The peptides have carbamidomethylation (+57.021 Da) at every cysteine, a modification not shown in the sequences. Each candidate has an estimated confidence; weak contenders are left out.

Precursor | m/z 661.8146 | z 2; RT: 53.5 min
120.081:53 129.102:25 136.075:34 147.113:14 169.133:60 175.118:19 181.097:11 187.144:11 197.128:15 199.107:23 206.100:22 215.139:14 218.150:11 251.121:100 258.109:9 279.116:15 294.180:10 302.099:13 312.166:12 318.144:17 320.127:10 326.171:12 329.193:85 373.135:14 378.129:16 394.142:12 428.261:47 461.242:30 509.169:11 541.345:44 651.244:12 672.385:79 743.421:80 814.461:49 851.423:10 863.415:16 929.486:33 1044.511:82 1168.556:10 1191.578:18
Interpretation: MFDDAAMIVPGR
Confidence in the match: very strong, 99%
Modifications: none
Share of listed intensity explained: 76%
Cleavages seen: 10 of 11
Stretches of unproven order: P10-G11
Interpreted peaks:
m/z 120.081: imm F
m/z 169.133: int. VP-CO
m/z 175.118: y1
m/z 197.128: int. VP
m/z 251.121: a2
m/z 258.109: int. DAA
m/z 279.116: b2
m/z 302.099: int. DDA
m/z 312.166: y3-NH3
m/z 329.193: y3
m/z 373.135: int. DDAA
m/z 378.129: int. FDD
m/z 394.142: b3
m/z 428.261: y4
m/z 509.169: b4
m/z 541.345: y5
m/z 651.244: b6
m/z 672.385: y6
m/z 743.421: y7
m/z 814.461: y8
m/z 929.486: y9
m/z 1044.511: y10
m/z 1191.578: y11

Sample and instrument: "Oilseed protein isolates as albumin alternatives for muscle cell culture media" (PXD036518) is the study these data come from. Recorded for this sample: organism: Brassica napus; material: rapeseed protein isolate; extract: alkaline extraction, acid precipitation, soluble at pH 7.2, ultrafiltration 3 kDa. The peptides come from proteins digested with trypsin. How were the spectra acquired? On Orbitrap Exploris 480, using HCD.